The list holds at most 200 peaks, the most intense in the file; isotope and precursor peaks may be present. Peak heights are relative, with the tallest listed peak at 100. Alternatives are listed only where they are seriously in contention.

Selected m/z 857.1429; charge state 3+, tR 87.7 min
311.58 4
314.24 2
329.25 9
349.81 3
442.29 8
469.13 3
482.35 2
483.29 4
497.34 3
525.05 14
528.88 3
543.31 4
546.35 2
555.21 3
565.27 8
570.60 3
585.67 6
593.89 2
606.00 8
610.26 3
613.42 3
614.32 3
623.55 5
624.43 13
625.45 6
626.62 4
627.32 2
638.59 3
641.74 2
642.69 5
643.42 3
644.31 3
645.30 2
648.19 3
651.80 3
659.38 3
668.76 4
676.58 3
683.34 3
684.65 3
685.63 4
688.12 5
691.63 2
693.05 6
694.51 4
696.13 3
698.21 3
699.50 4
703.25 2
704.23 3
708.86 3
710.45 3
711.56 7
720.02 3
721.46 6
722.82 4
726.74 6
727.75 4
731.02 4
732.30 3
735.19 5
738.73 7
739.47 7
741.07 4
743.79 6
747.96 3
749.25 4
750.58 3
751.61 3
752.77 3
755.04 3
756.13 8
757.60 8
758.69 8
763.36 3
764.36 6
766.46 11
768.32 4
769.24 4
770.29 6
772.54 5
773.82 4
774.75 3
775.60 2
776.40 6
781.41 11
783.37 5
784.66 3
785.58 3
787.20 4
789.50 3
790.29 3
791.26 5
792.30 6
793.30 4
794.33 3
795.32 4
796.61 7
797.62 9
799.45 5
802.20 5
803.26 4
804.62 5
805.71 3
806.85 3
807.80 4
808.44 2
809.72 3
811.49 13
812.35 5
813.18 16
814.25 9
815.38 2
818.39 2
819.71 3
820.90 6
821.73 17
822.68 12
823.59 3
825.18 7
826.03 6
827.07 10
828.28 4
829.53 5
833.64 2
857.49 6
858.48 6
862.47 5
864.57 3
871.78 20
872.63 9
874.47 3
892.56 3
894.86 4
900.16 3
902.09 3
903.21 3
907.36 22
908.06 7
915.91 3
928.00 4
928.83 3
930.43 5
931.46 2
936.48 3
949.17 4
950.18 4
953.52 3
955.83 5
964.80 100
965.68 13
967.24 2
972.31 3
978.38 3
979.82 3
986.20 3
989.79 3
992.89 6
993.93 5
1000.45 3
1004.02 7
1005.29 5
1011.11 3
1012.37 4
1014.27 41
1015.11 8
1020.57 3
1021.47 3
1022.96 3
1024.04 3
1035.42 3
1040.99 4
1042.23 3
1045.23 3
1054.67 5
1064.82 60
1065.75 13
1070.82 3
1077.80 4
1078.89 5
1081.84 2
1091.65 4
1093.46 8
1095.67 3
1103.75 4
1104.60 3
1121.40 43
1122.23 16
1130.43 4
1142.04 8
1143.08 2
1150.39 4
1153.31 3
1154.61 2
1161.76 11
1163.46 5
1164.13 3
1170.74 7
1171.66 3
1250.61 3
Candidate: (cam)-DGVLTVDAPLPALTAGETLIPIAHK (0.50); or D(cam)GVLTVDAPLPALTAGETLIPIAHK (0.20)
The peaks do not settle the modification site.
Neutral mass: 2568.407 Da
Identified fragments (best match):
| m/z | ion |
|---|---|
| 329.25 | b_3 |
| 624.43 | b_6-H2O |
| 625.45 | b_6-H2O isotope |
| 757.60 | y_15-H2O++ or b_7 |
| 766.46 | y_15++ |
| 871.78 | y_17++ |
| 892.56 | y_8 |
| 907.36 | y_18++ or b_9-H2O |
| 964.80 | y_19++ |
| 1014.27 | y_20++ |
| 1064.82 | y_21++ |
| 1121.40 | y_22++ |
| 1161.76 | y_23-H2O++ |

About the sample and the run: Sample organism: Drosophila melanogaster. The protein sample was treated with trypsin for digestion. The instrument in this experiment was LTQ Orbitrap Velos; ions were fragmented by CID. Fragment tolerance: 0.5 m/z.